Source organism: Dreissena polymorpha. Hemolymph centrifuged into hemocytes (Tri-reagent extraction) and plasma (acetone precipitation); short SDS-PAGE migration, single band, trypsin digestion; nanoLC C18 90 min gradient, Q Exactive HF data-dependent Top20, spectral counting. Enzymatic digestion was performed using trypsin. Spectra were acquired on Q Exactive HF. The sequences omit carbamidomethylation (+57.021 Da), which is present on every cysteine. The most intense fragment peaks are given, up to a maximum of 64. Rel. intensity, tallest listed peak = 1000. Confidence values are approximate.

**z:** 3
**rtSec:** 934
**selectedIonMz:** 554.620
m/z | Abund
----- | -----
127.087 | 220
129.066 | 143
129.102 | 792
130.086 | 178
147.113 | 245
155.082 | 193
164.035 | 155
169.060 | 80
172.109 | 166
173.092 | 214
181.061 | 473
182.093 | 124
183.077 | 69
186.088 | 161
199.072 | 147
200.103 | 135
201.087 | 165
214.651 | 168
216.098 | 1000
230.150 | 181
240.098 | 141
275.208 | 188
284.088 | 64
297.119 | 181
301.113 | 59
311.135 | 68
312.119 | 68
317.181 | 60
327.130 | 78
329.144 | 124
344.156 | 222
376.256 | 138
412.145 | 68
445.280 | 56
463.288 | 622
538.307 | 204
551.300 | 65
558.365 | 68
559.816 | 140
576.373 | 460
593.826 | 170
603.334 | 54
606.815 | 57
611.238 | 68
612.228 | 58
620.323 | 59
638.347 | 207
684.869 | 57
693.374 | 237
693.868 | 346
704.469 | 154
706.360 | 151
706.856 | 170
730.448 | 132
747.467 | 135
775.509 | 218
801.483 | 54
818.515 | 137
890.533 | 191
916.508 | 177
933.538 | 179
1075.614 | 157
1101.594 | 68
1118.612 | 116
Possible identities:
1. SQQAEGQDAK[Carbamyl]ISTKK (prob. 80%)
Measured neutral mass: 1660.838 Da
Fragment matches:
mz,ion
147.11,y(1)
275.21,y(2)
376.26,y(3)
463.29,y(4)
576.37,y(5)
747.47,y(6)
818.52,y(7)
933.54,y(8)
1118.61,y(10)
559.82,y(10)^2+
216.10,b(2)
344.16,b(3)
129.10,y(1)-18
130.09,y(1)-17
445.28,y(4)-18
558.37,y(5)-18
730.45,y(6)-17
801.48,y(7)-17
916.51,y(8)-17
1101.59,y(10)-17
551.30,y(10)-17^2+
199.07,b(2)-17
327.13,b(3)-17
172.11,internal QA-28
173.09,internal AE-28
183.08,internal AE-18
186.09,internal GQ
200.10,internal QA
201.09,internal AE
230.15,internal TK
301.11,internal GQD
311.14,internal QAE-18
317.18,internal STK
329.14,internal QAE